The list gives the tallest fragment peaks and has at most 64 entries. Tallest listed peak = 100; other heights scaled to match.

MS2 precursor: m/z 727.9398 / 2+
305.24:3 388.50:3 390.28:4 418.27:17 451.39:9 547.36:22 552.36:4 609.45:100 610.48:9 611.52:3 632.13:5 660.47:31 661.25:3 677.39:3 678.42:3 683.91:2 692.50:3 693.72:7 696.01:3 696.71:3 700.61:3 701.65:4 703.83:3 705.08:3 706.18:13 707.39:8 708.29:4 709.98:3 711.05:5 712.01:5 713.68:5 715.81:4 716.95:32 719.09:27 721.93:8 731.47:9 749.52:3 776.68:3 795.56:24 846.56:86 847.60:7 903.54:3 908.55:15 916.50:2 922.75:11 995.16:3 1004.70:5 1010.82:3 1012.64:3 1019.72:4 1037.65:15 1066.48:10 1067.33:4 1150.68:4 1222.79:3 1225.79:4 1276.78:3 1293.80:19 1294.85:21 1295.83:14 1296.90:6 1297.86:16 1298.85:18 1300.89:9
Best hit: (+304.21)-LEIAN(+0.98)GTK(+304.21)
Confidence: 0.99
Mass error: +0.9 ppm
Explained intensity: 56%
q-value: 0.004
Neutral mass: 1453.865 Da
Order not fixed by the main ion series: none
Peak assignments: y3 (609.45); b5 (846.56); b3 (660.47); precursor-18(2+) (719.09); y5 (795.56); b2 (547.36); b1 (418.27); y7 (1037.65); y6 (908.55); y1 (451.39); y3 13C (610.48); b4 (731.47); b5 13C (847.60); b7 (1004.70); y2 (552.36); y7-18 (1019.72); a1 (390.28); b6 (903.54)

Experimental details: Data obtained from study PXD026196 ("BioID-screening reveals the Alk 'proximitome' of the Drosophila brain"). The sample material stems from Drosophila melanogaster. Sample details: material: larval brain; extract: streptavidin pull-down of biotinylated proteins. The peptides result from digestion with trypsin. The instrument in this experiment was Orbitrap Fusion Lumos; ions were fragmented by CID. Fragments were measured at unit resolution, so match them within 0.5 m/z.